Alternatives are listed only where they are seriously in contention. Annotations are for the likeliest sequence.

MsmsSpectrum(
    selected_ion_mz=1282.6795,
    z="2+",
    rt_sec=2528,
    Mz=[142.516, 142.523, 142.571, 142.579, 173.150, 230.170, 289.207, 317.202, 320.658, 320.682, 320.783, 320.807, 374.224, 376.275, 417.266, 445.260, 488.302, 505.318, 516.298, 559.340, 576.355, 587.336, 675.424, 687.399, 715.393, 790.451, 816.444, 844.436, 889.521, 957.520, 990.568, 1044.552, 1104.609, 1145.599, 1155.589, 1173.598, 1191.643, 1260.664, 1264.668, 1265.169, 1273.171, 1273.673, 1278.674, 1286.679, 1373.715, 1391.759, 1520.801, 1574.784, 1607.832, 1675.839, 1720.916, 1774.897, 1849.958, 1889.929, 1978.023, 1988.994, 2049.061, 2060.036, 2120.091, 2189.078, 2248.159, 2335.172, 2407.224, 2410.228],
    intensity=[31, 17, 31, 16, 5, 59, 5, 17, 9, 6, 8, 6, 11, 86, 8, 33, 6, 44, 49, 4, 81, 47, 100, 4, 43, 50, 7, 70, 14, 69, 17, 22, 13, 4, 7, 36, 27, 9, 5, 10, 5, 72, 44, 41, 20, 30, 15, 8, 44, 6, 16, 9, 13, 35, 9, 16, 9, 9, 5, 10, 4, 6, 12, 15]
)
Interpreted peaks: 376.28 -> y1 +K[TMT6plex]; 505.32 -> y2 +E; 576.36 -> y3 +A; 675.42 -> y4 +V; 790.45 -> y5 +D; 889.52 -> y6 +V; 990.57 -> y7 +T; 1104.61 -> y8 +N; 1191.64 -> y9 +S; 1278.67 -> y10 +S; 1391.76 -> y11 +L; 1520.80 -> y12 +E; 1607.83 -> y13 +S; 1720.92 -> y14 +I; 1849.96 -> y15 +E; 1978.02 -> y16 +Q; 2049.06 -> y17 +A; 2120.09 -> y18 +A; 2248.16 -> y20 +GA; 317.20 -> b1 +[TMT6plex]-S; 374.22 -> b2 +G; 445.26 -> b3 +A; 516.30 -> b4 +A; 587.34 -> b5 +A; 715.39 -> b6 +Q; 844.44 -> b7 +E; 957.52 -> b8 +I; 1044.55 -> b9 +S; 1173.60 -> b10 +E; 1286.68 -> b11 +L; 1373.72 -> b12 +S; 1574.78 -> b14 +SN; 1675.84 -> b15 +T; 1774.90 -> b16 +V; 1889.93 -> b17 +D; 1988.99 -> b18 +V; 2060.04 -> b19 +A; 2189.08 -> b20 +E; 1260.66 -> y10-H2O; 1155.59 -> b10-H2O; 289.21 -> a1; 417.27 -> a3; 488.30 -> a4; 559.34 -> a5; 687.40 -> a6; 816.44 -> a7; 1145.60 -> a10; 1273.67 -> parent-H2O++; 230.17 -> cleaved tag
Peptide: [TMT6plex]-SGAAAQEISELSSNTVDVAEK[TMT6plex]
Confidence: 0.99
PTMs: a TMT 6/10/11-plex tag on the N-terminus and a TMT 6/10/11-plex tag on K21 | Monoisotopic mass: 2563.3383 Da | Bond coverage: 20 of 20 | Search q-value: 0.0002

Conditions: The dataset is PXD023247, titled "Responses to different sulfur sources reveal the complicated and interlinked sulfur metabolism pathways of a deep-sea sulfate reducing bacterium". Source organism: Oceanidesulfovibrio marinus. The sample: run type: fraction series; strain: CS1; material: cells. The digest was prepared with trypsin. The spectra come from Q Exactive Plus, and fragmentation was by HCD.